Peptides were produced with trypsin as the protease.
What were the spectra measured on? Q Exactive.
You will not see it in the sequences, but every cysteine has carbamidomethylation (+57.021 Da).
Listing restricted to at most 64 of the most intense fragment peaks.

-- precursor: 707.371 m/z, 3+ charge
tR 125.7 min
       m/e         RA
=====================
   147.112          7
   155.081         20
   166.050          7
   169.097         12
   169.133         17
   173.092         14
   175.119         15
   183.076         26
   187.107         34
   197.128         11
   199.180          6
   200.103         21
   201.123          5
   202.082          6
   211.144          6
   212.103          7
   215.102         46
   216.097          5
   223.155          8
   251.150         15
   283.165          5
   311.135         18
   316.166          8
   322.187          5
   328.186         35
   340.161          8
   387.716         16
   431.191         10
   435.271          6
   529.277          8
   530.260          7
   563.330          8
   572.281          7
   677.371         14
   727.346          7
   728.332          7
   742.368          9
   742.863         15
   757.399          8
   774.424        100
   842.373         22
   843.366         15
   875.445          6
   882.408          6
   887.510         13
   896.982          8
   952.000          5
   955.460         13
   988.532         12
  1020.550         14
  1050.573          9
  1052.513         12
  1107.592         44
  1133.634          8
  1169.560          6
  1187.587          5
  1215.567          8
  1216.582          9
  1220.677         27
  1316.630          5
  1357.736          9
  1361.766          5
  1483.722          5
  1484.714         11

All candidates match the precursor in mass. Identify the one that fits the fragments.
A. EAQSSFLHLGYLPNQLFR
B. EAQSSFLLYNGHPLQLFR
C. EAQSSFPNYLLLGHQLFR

The answer is EAQSSFLHLGYLPNQLFR, option A. Ion matches (b and y): 12 for A, 5 for B and 5 for C.

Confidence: very strong
Matched peaks: 173.092 is a2 | 175.119 is y1 | 183.076 is b2-H2O | 200.103 is AQ internal | 211.144 is LP internal | 212.103 is PN internal | 216.097 is QS internal | 223.155 is LH-CO internal | 251.150 is LH internal | 311.135 is b3-H2O | 322.187 is y2 | 340.161 is PNQ internal | 387.716 is y6^2 | 435.271 is y3 | 563.330 is y4 | 677.371 is y5 | 757.399 is y6-NH3 | 774.424 is y6 | 882.408 is b8-H2O | 887.510 is y7 | 952.000 is y16-NH3^2 | 1050.573 is y8 | 1052.513 is b10-H2O | 1107.592 is y9 | 1220.677 is y10 | 1357.736 is y11